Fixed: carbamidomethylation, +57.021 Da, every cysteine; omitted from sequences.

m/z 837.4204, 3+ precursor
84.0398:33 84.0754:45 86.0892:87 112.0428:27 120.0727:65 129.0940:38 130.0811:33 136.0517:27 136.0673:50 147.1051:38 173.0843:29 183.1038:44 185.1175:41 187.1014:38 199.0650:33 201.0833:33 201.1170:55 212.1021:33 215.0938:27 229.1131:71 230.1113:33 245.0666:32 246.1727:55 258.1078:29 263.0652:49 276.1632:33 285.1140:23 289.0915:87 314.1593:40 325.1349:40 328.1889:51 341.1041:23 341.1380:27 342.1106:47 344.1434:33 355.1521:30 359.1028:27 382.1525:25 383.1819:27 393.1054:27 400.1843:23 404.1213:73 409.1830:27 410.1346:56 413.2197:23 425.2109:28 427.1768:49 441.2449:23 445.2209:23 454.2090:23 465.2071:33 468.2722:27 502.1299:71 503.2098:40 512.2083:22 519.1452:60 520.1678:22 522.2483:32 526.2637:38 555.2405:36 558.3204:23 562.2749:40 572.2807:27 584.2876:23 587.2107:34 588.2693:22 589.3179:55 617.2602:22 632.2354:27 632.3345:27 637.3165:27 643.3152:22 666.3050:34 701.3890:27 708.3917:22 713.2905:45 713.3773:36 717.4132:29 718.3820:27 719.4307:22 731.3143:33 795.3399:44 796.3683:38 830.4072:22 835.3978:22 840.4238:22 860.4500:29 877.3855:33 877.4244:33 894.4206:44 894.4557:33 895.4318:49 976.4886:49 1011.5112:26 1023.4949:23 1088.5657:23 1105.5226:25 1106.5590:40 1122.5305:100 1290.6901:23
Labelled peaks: y5 at 589.3179; y7 +CQ at 877.4244; y8 +V at 976.4886; y9 +E at 1105.5226; b2 +M(+15.99)D at 263.0652; b3 +F at 410.1346; b5 +KQ at 666.3050; b6 +E at 795.3399; b7 +V at 894.4206; b9 +LD at 1122.5305; b5-NH3(2+) at 325.1349; b7-CH4SO at 830.4072; b7-NH3 at 877.3855; a3 at 382.1525; b7+i at 895.4318
Proposed sequence: M(+15.99)DFKQEVLDVLAEVCQDDIVK
Estimated confidence: 0.90
Modifications: oxidation on M1
Elemental formula: C108H176N26O38S2
Monoisotopic mass: 2509.2080 Da
Mass error: +12.5 ppm
Bonds covered: 10 of 20
Taxon: Bacillus subtilis
Order not fixed by the main ion series: M1-D2, K4-Q5, L8-D9, V10-A12, C15-Q16, D17-K21

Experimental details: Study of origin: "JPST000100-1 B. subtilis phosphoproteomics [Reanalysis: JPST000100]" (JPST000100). Derived from Bacillus subtilis. Conditions of this sample: extract: phosphopeptide enrichment. Protease used: trypsin. For these measurements the instrument was TripleTOF 5600.